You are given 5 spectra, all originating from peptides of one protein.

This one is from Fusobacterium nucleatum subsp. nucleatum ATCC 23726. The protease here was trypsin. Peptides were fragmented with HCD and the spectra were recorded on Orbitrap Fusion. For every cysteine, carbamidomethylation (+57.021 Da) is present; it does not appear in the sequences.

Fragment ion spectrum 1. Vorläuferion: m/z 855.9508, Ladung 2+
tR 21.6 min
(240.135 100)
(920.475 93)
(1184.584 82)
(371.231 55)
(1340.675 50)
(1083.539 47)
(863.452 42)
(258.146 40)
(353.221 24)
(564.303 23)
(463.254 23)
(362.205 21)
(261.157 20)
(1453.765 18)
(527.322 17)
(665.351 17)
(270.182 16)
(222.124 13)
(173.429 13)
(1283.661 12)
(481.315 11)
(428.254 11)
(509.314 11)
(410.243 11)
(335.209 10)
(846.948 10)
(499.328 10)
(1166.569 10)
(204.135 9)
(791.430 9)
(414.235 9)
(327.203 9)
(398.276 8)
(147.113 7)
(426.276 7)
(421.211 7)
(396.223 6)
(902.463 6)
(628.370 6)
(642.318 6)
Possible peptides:
1. EKIGVTYGPTTTTTGGK: 99%
Peaks accounted for:
(240.135 100) (b2-H2O)
(920.475 93) (y10)
(1184.584 82) (y12)
(371.231 55) (b3)
(1340.675 50) (y14)
(1083.539 47) (y11)
(863.452 42) (y9)
(258.146 40) (b2)
(353.221 24) (b3-H2O)
(564.303 23) (y6)
(463.254 23) (y5)
(362.205 21) (y4)
(261.157 20) (y3)
(1453.765 18) (y15)
(527.322 17) (b5)
(665.351 17) (y7)
(270.182 16) (int IGV)
(222.124 13) (n/a)
(173.429 13) (n/a)
(1283.661 12) (y13)
(481.315 11) (n/a)
(428.254 11) (b4)
(509.314 11) (b5-H2O)
(410.243 11) (b4-H2O)
(335.209 10) (n/a)
(846.948 10) (precursor-H2O(2+))
(499.328 10) (a5)
(1166.569 10) (y12-H2O)
(204.135 9) (y2)
(791.430 9) (b7)
(414.235 9) (n/a)
(327.203 9) (n/a)
(398.276 8) (int KIGV)
(147.113 7) (y1)
(426.276 7) (n/a)
(421.211 7) (int GVTY)
(396.223 6) (n/a)
(902.463 6) (y10-H2O)
(628.370 6) (b6)
(642.318 6) (n/a)

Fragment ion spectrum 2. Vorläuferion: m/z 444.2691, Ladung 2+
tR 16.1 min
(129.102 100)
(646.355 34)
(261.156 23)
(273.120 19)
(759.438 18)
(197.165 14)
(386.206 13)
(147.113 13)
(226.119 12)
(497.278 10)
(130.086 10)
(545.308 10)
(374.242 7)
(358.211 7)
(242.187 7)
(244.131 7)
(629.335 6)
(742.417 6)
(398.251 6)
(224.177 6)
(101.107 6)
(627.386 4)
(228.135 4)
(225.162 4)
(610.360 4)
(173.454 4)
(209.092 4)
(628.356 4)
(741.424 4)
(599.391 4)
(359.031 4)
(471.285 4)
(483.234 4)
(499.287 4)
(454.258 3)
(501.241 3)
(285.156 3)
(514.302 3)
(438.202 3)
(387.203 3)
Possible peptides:
1. KLTGNLNK: 99%
Peaks accounted for:
(129.102 100) (y1-H2O)
(646.355 34) (y6)
(261.156 23) (y2)
(273.120 19) (int TGN)
(759.438 18) (y7)
(197.165 14) (n/a)
(386.206 13) (int LTGN)
(147.113 13) (y1)
(226.119 12) (n/a)
(497.278 10) (b5-NH3)
(130.086 10) (y1-NH3)
(545.308 10) (y5)
(374.242 7) (y3)
(358.211 7) (n/a)
(242.187 7) (b2)
(244.131 7) (y2-NH3)
(629.335 6) (y6-NH3)
(742.417 6) (y7-NH3)
(398.251 6) (n/a)
(224.177 6) (b2-H2O)
(101.107 6) (a1)
(627.386 4) (b6)
(228.135 4) (int NL)
(225.162 4) (b2-NH3)
(610.360 4) (b6-NH3)
(173.454 4) (n/a)
(209.092 4) (n/a)
(628.356 4) (n/a)
(741.424 4) (b7)
(599.391 4) (a6)
(359.031 4) (n/a)
(471.285 4) (n/a)
(483.234 4) (n/a)
(499.287 4) (n/a)
(454.258 3) (n/a)
(501.241 3) (n/a)
(285.156 3) (int GNL)
(514.302 3) (b5)
(438.202 3) (n/a)
(387.203 3) (n/a)

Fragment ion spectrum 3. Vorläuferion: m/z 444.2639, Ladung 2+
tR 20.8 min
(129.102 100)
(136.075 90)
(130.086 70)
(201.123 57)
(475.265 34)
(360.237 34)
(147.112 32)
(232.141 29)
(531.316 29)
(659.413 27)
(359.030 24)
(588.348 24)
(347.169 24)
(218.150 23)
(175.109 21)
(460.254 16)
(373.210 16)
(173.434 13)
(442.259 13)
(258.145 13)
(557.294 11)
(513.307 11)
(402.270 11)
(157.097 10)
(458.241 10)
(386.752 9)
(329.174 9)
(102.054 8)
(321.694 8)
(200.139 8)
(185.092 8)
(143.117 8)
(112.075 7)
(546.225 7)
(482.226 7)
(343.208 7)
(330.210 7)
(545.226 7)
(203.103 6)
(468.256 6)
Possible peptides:
1. DLKEAIAK: 99%
Peaks accounted for:
(129.102 100) (y1-H2O)
(136.075 90) (n/a)
(130.086 70) (y1-NH3)
(201.123 57) (a2)
(475.265 34) (n/a)
(360.237 34) (n/a)
(147.112 32) (y1)
(232.141 29) (n/a)
(531.316 29) (y5)
(659.413 27) (y6)
(359.030 24) (n/a)
(588.348 24) (n/a)
(347.169 24) (n/a)
(218.150 23) (y2)
(175.109 21) (n/a)
(460.254 16) (n/a)
(373.210 16) (n/a)
(173.434 13) (n/a)
(442.259 13) (n/a)
(258.145 13) (n/a)
(557.294 11) (b5)
(513.307 11) (y5-H2O)
(402.270 11) (y4)
(157.097 10) (n/a)
(458.241 10) (n/a)
(386.752 9) (y7(2+))
(329.174 9) (n/a)
(102.054 8) (imm. E)
(321.694 8) (y6-NH3(2+))
(200.139 8) (y2-H2O)
(185.092 8) (n/a)
(143.117 8) (n/a)
(112.075 7) (n/a)
(546.225 7) (n/a)
(482.226 7) (n/a)
(343.208 7) (n/a)
(330.210 7) (y6(2+))
(545.226 7) (n/a)
(203.103 6) (n/a)
(468.256 6) (n/a)

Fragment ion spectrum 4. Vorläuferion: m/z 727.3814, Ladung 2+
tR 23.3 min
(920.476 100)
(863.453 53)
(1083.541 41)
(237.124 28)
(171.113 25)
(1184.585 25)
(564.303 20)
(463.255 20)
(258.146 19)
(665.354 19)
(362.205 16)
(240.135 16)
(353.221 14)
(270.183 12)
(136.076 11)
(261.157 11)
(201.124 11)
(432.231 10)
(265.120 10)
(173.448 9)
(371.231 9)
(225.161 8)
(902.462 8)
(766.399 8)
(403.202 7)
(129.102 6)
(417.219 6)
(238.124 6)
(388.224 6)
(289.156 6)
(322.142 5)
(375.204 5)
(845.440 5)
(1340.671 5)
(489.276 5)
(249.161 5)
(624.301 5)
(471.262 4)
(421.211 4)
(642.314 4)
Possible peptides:
1. IGVTYGPTTTTTGGK: 99%
Peaks accounted for:
(920.476 100) (y10)
(863.453 53) (y9)
(1083.541 41) (y11)
(237.124 28) (int TY-CO)
(171.113 25) (b2)
(1184.585 25) (y12)
(564.303 20) (y6)
(463.255 20) (y5)
(258.146 19) (int GVT)
(665.354 19) (y7)
(362.205 16) (y4)
(240.135 16) (int GVT-H2O)
(353.221 14) (b4-H2O)
(270.183 12) (b3)
(136.076 11) (imm. Y)
(261.157 11) (y3)
(201.124 11) (int VT)
(432.231 10) (y9(2+))
(265.120 10) (int TY)
(173.448 9) (n/a)
(371.231 9) (b4)
(225.161 8) (n/a)
(902.462 8) (y10-H2O)
(766.399 8) (y8)
(403.202 7) (n/a)
(129.102 6) (y1-H2O)
(417.219 6) (n/a)
(238.124 6) (n/a)
(388.224 6) (n/a)
(289.156 6) (n/a)
(322.142 5) (int TYG)
(375.204 5) (n/a)
(845.440 5) (y9-H2O)
(1340.671 5) (y14)
(489.276 5) (n/a)
(249.161 5) (n/a)
(624.301 5) (n/a)
(471.262 4) (n/a)
(421.211 4) (int GVTY)
(642.314 4) (n/a)

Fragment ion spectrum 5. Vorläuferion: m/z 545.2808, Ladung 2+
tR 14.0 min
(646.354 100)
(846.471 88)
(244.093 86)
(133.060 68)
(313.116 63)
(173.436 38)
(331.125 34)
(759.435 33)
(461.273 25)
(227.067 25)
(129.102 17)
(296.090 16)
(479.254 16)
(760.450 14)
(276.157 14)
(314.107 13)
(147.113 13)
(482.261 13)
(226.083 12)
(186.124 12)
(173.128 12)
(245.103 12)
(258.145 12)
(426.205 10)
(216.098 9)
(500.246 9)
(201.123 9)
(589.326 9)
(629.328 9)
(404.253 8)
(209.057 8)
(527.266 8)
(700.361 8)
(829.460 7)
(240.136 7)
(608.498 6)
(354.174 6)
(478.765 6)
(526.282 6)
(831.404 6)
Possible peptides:
1. DQSIGQGKEK: 99%
Peaks accounted for:
(646.354 100) (y6)
(846.471 88) (y8)
(244.093 86) (b2)
(133.060 68) (n/a)
(313.116 63) (b3-H2O)
(173.436 38) (n/a)
(331.125 34) (b3)
(759.435 33) (y7)
(461.273 25) (y4)
(227.067 25) (b2-NH3)
(129.102 17) (y1-H2O)
(296.090 16) (n/a)
(479.254 16) (y9-NH3(2+))
(760.450 14) (n/a)
(276.157 14) (y2)
(314.107 13) (n/a)
(147.113 13) (y1)
(482.261 13) (n/a)
(226.083 12) (b2-H2O)
(186.124 12) (int GK)
(173.128 12) (int SI-CO)
(245.103 12) (n/a)
(258.145 12) (y2-H2O)
(426.205 10) (b4-H2O)
(216.098 9) (a2)
(500.246 9) (n/a)
(201.123 9) (int SI)
(589.326 9) (y5)
(629.328 9) (y6-NH3)
(404.253 8) (y3)
(209.057 8) (n/a)
(527.266 8) (n/a)
(700.361 8) (n/a)
(829.460 7) (n/a)
(240.136 7) (n/a)
(608.498 6) (n/a)
(354.174 6) (n/a)
(478.765 6) (y9-H2O(2+))
(526.282 6) (n/a)
(831.404 6) (n/a)

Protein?
Protein RecA (recA, Q8RFY0).

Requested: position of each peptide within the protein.
KLTGNLNK (191-198), EKIGVTYGPTTTTTGGK (211-227), IGVTYGPTTTTTGGK (213-227), DQSIGQGKEK (309-318), DLKEAIAK (336-343).

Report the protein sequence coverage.
Covered: 43 of 378 residues = 11%.